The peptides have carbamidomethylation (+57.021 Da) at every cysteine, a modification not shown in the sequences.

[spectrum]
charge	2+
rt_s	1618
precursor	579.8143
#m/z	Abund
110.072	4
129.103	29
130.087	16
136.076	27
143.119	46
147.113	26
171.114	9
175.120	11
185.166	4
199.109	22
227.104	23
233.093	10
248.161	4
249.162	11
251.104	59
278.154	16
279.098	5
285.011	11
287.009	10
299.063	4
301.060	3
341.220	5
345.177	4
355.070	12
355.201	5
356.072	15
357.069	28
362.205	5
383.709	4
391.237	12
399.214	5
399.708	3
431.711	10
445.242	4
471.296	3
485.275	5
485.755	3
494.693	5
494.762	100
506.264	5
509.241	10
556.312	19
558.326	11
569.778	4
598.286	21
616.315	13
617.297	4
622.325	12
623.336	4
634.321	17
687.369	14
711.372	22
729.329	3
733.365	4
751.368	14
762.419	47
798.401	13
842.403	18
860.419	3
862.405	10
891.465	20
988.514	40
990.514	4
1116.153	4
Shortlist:
#1 AVPEKQDIMK (prob. 99%)
Formula: C50H87N13O16S; Precursor error: +2.2 ppm; Protein: AMSH-like protease (STAMBPL1, Q96FJ0); Location: 99-108; Species: Homo sapiens; Stretches of unproven order: A1-V2
Explained peaks:
| m/z | ion |
|---|---|
| 129.103 | y1-H2O |
| 130.087 | y1-NH3 |
| 143.119 | a2 |
| 147.113 | y1 |
| 171.114 | b2 |
| 199.109 | internal PE-CO |
| 227.104 | internal PE |
| 278.154 | y2 |
| 355.201 | internal PEK |
| 391.237 | y3 |
| 485.275 | internal KQDI |
| 485.755 | y8-H2O++ |
| 494.762 | y8++ |
| 506.264 | y4 |
| 598.286 | internal PEKQD |
| 616.315 | y5-H2O |
| 617.297 | y5-NH3 |
| 634.321 | y5 |
| 711.372 | internal PEKQDI |
| 751.368 | b7-NH3 |
| 762.419 | y6 |
| 891.465 | y7 |
| 988.514 | y8 |

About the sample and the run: The analysed material came from Homo sapiens. Which fragmentation method? HCD.